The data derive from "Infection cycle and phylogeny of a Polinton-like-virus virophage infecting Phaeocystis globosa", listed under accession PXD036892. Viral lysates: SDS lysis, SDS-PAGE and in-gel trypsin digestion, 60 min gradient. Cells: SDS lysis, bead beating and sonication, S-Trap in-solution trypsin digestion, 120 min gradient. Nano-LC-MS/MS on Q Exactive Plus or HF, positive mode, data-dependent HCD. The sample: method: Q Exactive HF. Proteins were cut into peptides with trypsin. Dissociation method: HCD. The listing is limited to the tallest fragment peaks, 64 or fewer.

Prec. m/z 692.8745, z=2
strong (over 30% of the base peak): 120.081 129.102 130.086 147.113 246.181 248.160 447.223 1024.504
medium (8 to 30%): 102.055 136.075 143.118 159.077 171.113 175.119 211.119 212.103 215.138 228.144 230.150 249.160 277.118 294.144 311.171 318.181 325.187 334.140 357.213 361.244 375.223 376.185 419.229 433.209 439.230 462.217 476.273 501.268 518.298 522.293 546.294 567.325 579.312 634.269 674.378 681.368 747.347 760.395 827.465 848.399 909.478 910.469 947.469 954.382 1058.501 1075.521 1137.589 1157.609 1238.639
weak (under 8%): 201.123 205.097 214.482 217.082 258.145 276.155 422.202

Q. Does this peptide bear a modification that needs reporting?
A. None.

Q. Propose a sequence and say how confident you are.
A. ARPIENIDDITK
Confidence: very high, 99%

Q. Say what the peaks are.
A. 147.11 -> y1, 248.16 -> y2, 361.24 -> y3, 476.27 -> y4, 947.47 -> y8, 1157.61 -> y10, 228.14 -> b2, 567.33 -> b5, 681.37 -> b6, 909.48 -> b8, 1024.50 -> b9, 1137.59 -> b10, 1238.64 -> b11, 129.10 -> y1-H2O, 130.09 -> y1-NH3, 230.15 -> y2-H2O, 211.12 -> b2-NH3, 102.06 -> immonium E

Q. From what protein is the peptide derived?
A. Chaperonin GroEL (groEL, G9FI54, Phaeocystis antarctica), residues 135 to 146 (other genes whose proteins hold it: 1).

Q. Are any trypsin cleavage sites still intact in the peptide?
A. The peptide contains none.